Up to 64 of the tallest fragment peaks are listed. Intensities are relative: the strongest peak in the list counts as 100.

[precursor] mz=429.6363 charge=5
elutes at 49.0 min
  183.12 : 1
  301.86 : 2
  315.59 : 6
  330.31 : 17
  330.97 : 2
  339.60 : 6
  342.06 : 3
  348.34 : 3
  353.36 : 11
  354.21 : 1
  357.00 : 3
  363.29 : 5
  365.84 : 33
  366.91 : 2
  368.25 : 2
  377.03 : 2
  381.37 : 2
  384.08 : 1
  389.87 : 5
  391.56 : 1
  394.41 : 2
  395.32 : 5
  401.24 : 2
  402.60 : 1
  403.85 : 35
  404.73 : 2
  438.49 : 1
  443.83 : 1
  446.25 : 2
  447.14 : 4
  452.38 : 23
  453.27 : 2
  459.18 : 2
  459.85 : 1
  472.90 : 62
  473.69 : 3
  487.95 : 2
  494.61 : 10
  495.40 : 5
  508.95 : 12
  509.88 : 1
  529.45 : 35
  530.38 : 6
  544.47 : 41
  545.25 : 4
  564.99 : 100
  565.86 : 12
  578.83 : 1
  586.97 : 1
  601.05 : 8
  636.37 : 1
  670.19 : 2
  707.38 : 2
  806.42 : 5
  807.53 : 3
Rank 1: VAAGHELQPLAIVDQRPSSR
How sure: 99%
Also possible: none found
Intensity explained: 70% | Backbone bonds with an ion: 7 of 19 | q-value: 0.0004 | Residues whose order the peaks leave open: V1-Q8, V13-D14, Q15-R16, P17-R20
Ions assigned: 365.84 y6²⁺, 403.85 b8²⁺, 446.25 y4, 452.38 b9²⁺, 472.90 y8²⁺, 508.95 b10²⁺, 529.45 y9²⁺, 544.47 b11²⁺, 564.99 y10²⁺, 601.05 b12²⁺, 806.42 b8, 807.53 b8 M+1

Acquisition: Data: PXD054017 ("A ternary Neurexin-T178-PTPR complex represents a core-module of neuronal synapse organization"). Species listed for the study: Mus musculus and Rattus norvegicus. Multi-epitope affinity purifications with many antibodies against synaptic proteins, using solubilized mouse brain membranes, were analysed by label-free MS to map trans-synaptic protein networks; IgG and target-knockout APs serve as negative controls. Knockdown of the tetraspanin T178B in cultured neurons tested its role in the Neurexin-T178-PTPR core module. Conditions of this sample: material: brain membrane fraction; treatment: affinity purification with anti-NXPH3; method: Orbitrap Elite, CID top10. Protease: trypsin. Precursors were fragmented using CID. Expect fragment mass errors of up to 0.5 m/z.